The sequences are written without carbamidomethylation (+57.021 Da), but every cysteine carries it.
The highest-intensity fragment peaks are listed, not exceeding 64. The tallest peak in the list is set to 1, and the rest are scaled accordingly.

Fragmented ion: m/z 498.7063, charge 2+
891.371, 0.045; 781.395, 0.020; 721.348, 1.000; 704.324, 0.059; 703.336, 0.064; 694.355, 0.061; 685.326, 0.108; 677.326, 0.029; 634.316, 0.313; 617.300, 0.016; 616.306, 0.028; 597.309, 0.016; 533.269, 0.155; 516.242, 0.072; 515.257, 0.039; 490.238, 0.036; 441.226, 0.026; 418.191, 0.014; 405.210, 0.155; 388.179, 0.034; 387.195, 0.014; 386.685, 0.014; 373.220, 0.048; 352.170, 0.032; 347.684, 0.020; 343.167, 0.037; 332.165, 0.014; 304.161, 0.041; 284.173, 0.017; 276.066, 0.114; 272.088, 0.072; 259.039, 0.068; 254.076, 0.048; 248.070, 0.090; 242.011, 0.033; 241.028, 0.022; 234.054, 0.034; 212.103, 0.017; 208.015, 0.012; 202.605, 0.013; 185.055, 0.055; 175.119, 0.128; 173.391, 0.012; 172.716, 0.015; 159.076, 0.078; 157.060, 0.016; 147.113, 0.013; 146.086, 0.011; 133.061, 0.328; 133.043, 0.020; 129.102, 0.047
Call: DCSTQTER
Confidence in the match: 99%
Modified residues: only the fixed ones
Monoisotopic mass: 995.3978 Da
Intensity explained: 63%
Cleavages seen: 6 of 7
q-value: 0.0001
Protein's organism: Homo sapiens
Neutral mass: 995.398 Da
Stretches of unproven order: D1-C2
Annotation:
133.043  immonium C(cam)
175.119  y1
248.070  a2
276.066  b2
304.161  y2
352.170  y6-H2O²⁺
387.195  y3-H2O
388.179  y3-NH3
405.210  y3
418.191  int. STQT
515.257  y4-H2O
516.242  y4-NH3
533.269  y4
616.306  y5-H2O
634.316  y5
703.336  y6-H2O
704.324  y6-NH3
721.348  y6

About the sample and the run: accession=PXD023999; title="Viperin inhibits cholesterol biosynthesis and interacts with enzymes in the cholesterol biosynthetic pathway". Species sampled: Homo sapiens. HEK293T lysates immunoprecipitated with anti-FLAG M2 magnetic beads; on-bead reduction, chloroacetamide alkylation and trypsin digestion; C18 desalting; nano-LC on a 50 cm PepMap C18 column over 180 min; Orbitrap Fusion, data-dependent CID, Top speed. Experimental condition: strain: HEK293T; material: cells; genotype: 3x-FLAG empty vector; treatment: anti-FLAG pull-down; extract: anti-FLAG immunoprecipitation. Protease: trypsin. Fragment spectra were generated by HCD and measured on Orbitrap Fusion.